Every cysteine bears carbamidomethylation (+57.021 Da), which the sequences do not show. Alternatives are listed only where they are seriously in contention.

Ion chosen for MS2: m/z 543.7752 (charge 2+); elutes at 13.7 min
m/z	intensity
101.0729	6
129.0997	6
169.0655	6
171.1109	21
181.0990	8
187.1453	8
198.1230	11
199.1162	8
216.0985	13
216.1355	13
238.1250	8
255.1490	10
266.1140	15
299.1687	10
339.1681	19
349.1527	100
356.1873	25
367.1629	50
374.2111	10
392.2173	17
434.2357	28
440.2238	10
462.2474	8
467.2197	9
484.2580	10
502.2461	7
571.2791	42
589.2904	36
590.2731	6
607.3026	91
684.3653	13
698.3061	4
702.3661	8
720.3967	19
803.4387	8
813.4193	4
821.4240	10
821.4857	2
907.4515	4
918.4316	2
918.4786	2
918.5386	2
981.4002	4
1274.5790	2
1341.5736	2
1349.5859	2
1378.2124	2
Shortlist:
#1 [Gln->pyro-Glu]-QGPTISQGTSK	0.99
Mods: cyclisation to pyroglutamate on the N-terminus | Calculated mass: 1085.5353 Da | Precursor mass error: +0.5 ppm | Intensity explained: 59% | Source protein: Uncharacterized protein (U3KPB9) | Precursor neutral mass: 1085.536 Da | Order taken from the database: Q1-G2, S6-Q7, G8-K11
Fragment matches: 216.10 SQ internal, 216.14 y2-H2O, 266.11 b3, 339.17 a4, 349.15 b4-H2O, 367.16 b4, 392.22 y4, 589.29 y6-H2O, 590.27 y6-NH3, 607.30 y6, 702.37 y7-H2O, 720.40 y7, 803.44 y8-H2O, 821.42 y8, 918.48 y9

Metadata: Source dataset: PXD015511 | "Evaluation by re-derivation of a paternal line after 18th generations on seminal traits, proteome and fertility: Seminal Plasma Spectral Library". Sample: Oryctolagus cuniculus. Sample conditions: strain: paternal line R; material: seminal plasma; extract: 1D SDS-PAGE gel slices, in-gel trypsin digest. Digestion protease: trypsin. Instrument of acquisition: TripleTOF 5600.